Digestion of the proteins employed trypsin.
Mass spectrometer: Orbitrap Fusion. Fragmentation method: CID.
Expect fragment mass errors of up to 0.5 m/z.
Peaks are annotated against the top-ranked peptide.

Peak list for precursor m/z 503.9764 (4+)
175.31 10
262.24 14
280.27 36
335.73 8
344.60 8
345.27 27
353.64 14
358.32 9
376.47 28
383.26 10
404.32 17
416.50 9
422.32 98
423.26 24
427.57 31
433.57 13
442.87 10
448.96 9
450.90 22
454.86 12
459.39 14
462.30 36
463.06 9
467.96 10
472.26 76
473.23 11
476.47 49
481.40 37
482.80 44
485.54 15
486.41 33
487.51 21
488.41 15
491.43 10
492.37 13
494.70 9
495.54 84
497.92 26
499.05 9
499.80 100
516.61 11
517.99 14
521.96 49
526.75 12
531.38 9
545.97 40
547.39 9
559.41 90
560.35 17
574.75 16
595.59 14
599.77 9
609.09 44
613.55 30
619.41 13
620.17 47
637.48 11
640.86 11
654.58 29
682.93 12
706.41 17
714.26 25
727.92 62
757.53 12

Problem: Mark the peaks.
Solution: 175.31 y1; 262.24 y2; 422.32 y3; 559.41 y4; 280.27 y4 2+; 706.41 y5; 462.30 y7 2+; 526.75 y8 2+; 595.59 y9 2+; 345.27 b1; 481.40 b5 2+; 545.97 b6 2+; 654.58 b8 2+; 727.92 b9 2+; 499.80 p-H2O 4+; 423.26 y3 isotope; 560.35 y4 isotope

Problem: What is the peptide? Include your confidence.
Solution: [TMT6plex]-DRHWHEGC[Carbamidomethyl]FHC[Carbamidomethyl]SR - high

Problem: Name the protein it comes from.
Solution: Four and a half LIM domains protein 2 (Fhl2, O70433), residues 58 to 70.

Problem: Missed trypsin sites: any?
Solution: Cleavage did not occur after R2; the total is 1.

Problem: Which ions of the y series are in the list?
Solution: y1, y2, y3, y4, y5, y7, y8 and y9.